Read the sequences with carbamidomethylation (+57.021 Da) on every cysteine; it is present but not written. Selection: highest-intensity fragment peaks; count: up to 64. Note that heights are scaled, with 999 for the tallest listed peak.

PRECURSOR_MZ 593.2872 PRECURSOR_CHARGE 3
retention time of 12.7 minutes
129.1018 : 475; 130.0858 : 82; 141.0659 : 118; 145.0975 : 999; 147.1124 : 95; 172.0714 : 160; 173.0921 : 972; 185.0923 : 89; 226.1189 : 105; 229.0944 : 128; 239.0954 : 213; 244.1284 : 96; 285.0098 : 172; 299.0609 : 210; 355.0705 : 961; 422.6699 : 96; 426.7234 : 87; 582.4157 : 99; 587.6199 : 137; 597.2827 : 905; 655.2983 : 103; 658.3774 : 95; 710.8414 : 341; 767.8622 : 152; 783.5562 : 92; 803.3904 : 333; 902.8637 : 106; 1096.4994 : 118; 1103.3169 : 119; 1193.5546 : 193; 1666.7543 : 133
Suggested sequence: TAANGGLPPNHDEDNKK 0.90
Mods: none; Matched intensity: 65%; Bond coverage: 6 of 16; Protein match: Uncharacterized protein DDB_G0290685 (DDB_G0290685, Q54G14); Organism: Dictyostelium discoideum; Precursor neutral mass: 1776.840 Da
Interpreted peaks: 129.1018 y1-H2O, 130.0858 y1-NH3, 145.0975 a2, 147.1124 y1, 172.0714 internal-NG, 173.0921 b2, 226.1189 b3-H2O, 229.0944 internal-NGG, 244.1284 b3, 597.2827 y10(2+), 710.8414 y13(2+), 767.8622 y14(2+), 803.3904 y15(2+), 1096.4994 y9, 1193.5546 y10

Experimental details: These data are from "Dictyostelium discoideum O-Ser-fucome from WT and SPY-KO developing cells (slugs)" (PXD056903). Organism(s): Dictyostelium discoideum. O-fucosylated proteins of Dictyostelium discoideum slugs were captured by immunoprecipitation with anti-O-Ser-fucose antibodies. Wild-type AX3 was compared with a spy knockout lacking the O-fucosyltransferase, using three biological replicates with three technical replicates each. Sample details: strain: AX3; genotype: wild type; treatment: immunoprecipitation with anti-O-Ser-fucose antibody; extract: anti-FOS immunoprecipitate. Protease used: trypsin. The spectra come from Q Exactive Plus, and fragmentation was by HCD.